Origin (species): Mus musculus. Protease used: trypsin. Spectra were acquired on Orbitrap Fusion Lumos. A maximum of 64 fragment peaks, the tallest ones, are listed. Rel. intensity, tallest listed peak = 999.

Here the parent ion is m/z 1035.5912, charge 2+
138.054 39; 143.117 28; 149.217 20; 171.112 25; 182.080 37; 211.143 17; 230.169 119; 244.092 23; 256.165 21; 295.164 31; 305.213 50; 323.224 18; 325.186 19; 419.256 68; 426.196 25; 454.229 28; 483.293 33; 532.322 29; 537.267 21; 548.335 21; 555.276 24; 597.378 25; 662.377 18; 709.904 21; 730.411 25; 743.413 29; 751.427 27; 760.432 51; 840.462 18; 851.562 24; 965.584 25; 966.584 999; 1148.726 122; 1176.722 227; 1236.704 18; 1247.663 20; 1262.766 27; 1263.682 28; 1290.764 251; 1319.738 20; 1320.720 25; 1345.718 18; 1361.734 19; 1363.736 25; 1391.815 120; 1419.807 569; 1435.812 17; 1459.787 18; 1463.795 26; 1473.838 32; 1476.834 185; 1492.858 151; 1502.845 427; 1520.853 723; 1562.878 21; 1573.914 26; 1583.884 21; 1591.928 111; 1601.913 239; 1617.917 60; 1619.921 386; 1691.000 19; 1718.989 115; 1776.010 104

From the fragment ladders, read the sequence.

The precursor's neutral mass is 2069.168 Da, given m/z 1035.5912 and charge 2+.

The b ladder begins at 1.007 (a proton) and is read from the N-terminus:
b1 419.256: +418.249 = N with the terminal +304.21
b2 851.562: +432.306 = K(+304.21)
b3 966.584: +115.022 = D
b5 1176.722: +210.138 = a gap, perhaps L/I + P
b6 1290.764: +114.042 = N
b7 1419.807: +129.043 = E
b8 1520.853: +101.046 = T
b9 1619.921: +99.068 = V
b10 1718.989: +99.068 = V
b11 1776.010: +57.021 = G
How far from the last b ion to MH+ minus water? 276.15 = a gap, perhaps L/I + Y

From these steps alone: (tmtpro)-NK(tmtpro)D[210.138]NETVVG[276.15].

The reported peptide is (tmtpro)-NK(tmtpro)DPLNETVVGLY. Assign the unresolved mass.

210.138 Da is PL, whose residues add up to 210.137.
276.15 Da is LY, whose residues add up to 276.147.
Whole peptide: calculated 2069.165 Da, measured 2069.168.

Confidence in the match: almost certain, 99%
Peaks accounted for: 966.584 (b3), 1520.853 (b8), 1419.807 (b7), 1502.845 (b8-H2O), 1619.921 (b9), 1290.764 (b6), 1601.913 (b9-H2O), 1176.722 (b5), 1492.858 (a8), 1148.726 (a5), 1391.815 (a7), 1718.989 (b10), 1591.928 (a9), 1776.010 (b11), 419.256 (b1), 305.213 (cleaved tag), 182.080 (y1), 295.164 (y2), 143.117 (int. GL-CO), 454.229 (int. PLNE), 1262.766 (a6), 171.112 (int. GL), 555.276 (int. PLNET), 851.562 (b2), 244.092 (int. NE), 548.335 (int. K(tmtpro)D), 256.165 (int. VVG), 1691.000 (a10), 325.186 (int. PLN), 211.143 (int. PL)